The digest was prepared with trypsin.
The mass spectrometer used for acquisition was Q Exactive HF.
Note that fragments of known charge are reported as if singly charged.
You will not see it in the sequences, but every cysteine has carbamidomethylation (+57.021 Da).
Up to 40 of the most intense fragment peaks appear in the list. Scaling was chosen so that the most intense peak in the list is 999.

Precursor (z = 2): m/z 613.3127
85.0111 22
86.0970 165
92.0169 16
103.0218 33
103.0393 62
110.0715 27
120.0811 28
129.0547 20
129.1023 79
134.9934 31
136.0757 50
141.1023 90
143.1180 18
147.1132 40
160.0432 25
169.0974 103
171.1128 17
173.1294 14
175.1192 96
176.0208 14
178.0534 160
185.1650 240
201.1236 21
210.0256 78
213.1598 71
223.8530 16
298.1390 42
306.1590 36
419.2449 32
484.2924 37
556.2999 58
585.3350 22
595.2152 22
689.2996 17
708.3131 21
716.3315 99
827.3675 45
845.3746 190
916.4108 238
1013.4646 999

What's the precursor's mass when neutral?
(m/z − 1.00728) × 2 = 1224.611 Da.

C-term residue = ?
Arginine, i.e. R.

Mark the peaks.
mz,ion
175.1192,y1 +R
306.1590,y2 +M
419.2449,y3 +L
556.2999,y4 +H
716.3315,y5 +C
845.3746,y6 +E
916.4108,y7 +A
1013.4646,y8 +P
213.1598,b2 +LV
827.3675,y6-H2O
185.1650,a2
141.1023,internal PA-CO
169.0974,internal PA
298.1390,internal PAE
708.3131,internal PAECHL
86.0970,Imm-L/I
110.0715,Imm-H

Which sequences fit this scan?
LVPAECHLMR [0.99]

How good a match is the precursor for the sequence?
The calculated m/z comes out at 613.3126, for an error of +0.1 ppm.

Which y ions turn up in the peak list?
y1, y2, y3, y4, y5, y6, y7 and y8.

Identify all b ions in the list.
b2.